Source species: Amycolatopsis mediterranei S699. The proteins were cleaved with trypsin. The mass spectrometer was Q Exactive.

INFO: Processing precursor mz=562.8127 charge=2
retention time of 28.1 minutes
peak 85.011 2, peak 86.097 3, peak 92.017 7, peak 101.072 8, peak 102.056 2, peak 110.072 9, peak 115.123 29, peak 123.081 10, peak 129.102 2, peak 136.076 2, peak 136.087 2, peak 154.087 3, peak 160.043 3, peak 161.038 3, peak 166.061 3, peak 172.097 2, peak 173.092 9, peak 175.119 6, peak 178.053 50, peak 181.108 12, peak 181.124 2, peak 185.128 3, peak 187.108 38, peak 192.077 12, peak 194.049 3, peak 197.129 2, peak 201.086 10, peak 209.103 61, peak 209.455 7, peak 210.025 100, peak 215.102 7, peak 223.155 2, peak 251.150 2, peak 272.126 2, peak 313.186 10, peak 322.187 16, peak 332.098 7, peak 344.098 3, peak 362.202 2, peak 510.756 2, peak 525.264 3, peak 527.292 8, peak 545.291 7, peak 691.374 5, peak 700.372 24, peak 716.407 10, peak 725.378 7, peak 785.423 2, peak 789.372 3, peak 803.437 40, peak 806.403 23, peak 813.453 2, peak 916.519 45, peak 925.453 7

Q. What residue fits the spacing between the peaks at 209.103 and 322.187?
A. The interval measures 113.084 and matches leucine or isoleucine (L/I), residue mass 113.084.

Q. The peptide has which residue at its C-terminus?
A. Arginine, R.

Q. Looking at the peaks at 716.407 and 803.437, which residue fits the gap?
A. The gap amounts to 87.030; the matching residue is serine (S) at residue mass 87.032.

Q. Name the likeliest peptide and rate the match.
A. AHLSSVQLNR (confidence 99%)

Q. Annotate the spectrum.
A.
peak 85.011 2 [unassigned], peak 86.097 3 [immonium L/I], peak 92.017 7 [unassigned], peak 101.072 8 [immonium Q], peak 102.056 2 [unassigned], peak 110.072 9 [immonium H], peak 115.123 29 [unassigned], peak 123.081 10 [unassigned], peak 129.102 2 [unassigned], peak 136.076 2 [unassigned], peak 136.087 2 [unassigned], peak 154.087 3 [unassigned], peak 160.043 3 [unassigned], peak 161.038 3 [unassigned], peak 166.061 3 [unassigned], peak 172.097 2 [unassigned], peak 173.092 9 [unassigned], peak 175.119 6 [y1], peak 178.053 50 [unassigned], peak 181.108 12 [a2], peak 181.124 2 [unassigned], peak 185.128 3 [unassigned], peak 187.108 38 [unassigned], peak 192.077 12 [unassigned], peak 194.049 3 [unassigned], peak 197.129 2 [unassigned], peak 201.086 10 [unassigned], peak 209.103 61 [b2], peak 209.455 7 [unassigned], peak 210.025 100 [unassigned], peak 215.102 7 [unassigned], peak 223.155 2 [unassigned], peak 251.150 2 [unassigned], peak 272.126 2 [unassigned], peak 313.186 10 [unassigned], peak 322.187 16 [b3], peak 332.098 7 [unassigned], peak 344.098 3 [unassigned], peak 362.202 2 [unassigned], peak 510.756 2 [unassigned], peak 525.264 3 [unassigned], peak 527.292 8 [y9++], peak 545.291 7 [unassigned], peak 691.374 5 [unassigned], peak 700.372 24 [unassigned], peak 716.407 10 [y6], peak 725.378 7 [unassigned], peak 785.423 2 [y7-H2O], peak 789.372 3 [unassigned], peak 803.437 40 [y7], peak 806.403 23 [unassigned], peak 813.453 2 [unassigned], peak 916.519 45 [y8], peak 925.453 7 [unassigned]
Probable co-eluting peptide: AEAESLYQSK, charge 2, m/z 563.27; its peaks: b2 201.086, b3 272.126, y3 362.202, y4 525.264, y6 725.378